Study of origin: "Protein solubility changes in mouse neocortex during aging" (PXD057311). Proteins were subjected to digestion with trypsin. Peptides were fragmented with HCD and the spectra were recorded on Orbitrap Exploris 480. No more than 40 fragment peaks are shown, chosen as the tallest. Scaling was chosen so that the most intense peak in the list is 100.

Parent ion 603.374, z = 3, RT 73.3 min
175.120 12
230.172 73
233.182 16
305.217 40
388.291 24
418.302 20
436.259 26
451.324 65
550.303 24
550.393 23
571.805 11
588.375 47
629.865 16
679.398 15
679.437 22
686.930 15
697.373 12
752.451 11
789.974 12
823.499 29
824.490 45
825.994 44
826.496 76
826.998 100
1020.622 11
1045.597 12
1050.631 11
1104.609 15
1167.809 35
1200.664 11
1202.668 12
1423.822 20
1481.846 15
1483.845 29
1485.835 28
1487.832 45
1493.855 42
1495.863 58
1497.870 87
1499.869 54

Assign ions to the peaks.
451.324 -> y1, 550.393 -> y2, 679.437 -> y3, 686.930 -> y6++, 436.259 -> b1, 550.303 -> b2, 697.373 -> b3, 629.865 -> b5++, 679.398 -> b6++, 305.217 -> cleaved tag

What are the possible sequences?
{"[+304.2071]-MNFK[+304.2071]EVK[+304.2071]": "confident, 99%"}

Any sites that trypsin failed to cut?
1 left uncut: after K4.

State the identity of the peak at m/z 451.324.
The ion y1 accounts for m/z 451.324: the last residue (K), charge 1+.